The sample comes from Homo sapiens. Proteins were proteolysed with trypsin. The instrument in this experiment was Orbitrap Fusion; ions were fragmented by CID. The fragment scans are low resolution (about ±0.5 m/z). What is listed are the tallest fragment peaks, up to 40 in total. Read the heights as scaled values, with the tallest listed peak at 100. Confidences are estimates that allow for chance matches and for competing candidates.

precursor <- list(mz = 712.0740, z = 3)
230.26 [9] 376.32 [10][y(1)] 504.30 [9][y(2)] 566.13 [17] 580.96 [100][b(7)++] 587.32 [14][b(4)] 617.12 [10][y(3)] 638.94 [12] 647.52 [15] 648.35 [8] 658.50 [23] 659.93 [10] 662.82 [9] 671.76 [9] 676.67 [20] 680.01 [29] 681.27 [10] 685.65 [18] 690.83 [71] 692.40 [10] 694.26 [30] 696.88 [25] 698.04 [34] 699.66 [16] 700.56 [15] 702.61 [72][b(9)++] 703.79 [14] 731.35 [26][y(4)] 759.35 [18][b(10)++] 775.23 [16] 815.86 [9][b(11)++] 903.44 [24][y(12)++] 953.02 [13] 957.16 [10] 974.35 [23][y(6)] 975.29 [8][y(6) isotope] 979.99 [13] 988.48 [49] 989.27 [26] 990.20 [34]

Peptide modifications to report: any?
Yes; a TMT 6/10/11-plex tag on the N-terminus, a TMT 6/10/11-plex tag on K5 and a TMT 6/10/11-plex tag on K13.

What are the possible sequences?
[TMT6plex]-VSGNK[TMT6plex]TDQDNIQK[TMT6plex] (prob. 99%)

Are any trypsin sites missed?
The sequence shows 1: after K5.

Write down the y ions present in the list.
y1, y2, y3, y4, y6 and y12.